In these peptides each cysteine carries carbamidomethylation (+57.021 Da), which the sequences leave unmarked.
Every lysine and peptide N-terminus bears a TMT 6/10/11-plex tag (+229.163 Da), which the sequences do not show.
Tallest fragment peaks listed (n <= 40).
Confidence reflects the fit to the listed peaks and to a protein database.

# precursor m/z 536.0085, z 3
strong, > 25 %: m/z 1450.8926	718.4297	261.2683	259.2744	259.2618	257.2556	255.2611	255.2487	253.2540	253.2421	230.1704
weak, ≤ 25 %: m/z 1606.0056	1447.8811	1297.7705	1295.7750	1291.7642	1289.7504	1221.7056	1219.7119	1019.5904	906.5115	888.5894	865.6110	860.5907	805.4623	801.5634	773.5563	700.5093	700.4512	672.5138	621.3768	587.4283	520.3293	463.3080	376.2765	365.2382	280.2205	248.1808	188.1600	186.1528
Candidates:
#1 KLTSPTGSK - 90%
Modifications: only the fixed ones
Theoretical neutral mass: 1605.0070 Da
Precursor mass error: -2.1 ppm
Protein's organism: Mytilus galloprovincialis
Precursor neutral mass: 1605.004 Da
Peak identities:
intact tag	230.17
y1+	376.28
y2+	463.31
y3+	520.33
b1+	587.43
y4+	621.38
a2+	672.51
b2+	700.51
y5+	718.43
b3+	801.56
y6+	805.46
b4+	888.59
y7+	906.51
y8+	1019.59
prec+	1606.01

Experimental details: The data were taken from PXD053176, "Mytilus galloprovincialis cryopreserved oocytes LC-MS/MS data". Biological source: Mytilus galloprovincialis. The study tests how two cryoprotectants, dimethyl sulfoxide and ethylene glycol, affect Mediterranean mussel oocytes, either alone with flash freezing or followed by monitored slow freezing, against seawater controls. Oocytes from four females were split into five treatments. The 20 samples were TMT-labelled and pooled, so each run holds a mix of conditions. Conditions of this sample: material: oocytes; multiplexed conditions: seawater control, DMSO 1.5 M, ethylene glycol 1.5 M, each cryoprotectant with flash freezing or monitored slow freezing; fraction: 8. Proteins were subjected to digestion with trypsin. The data come from LTQ Orbitrap Elite.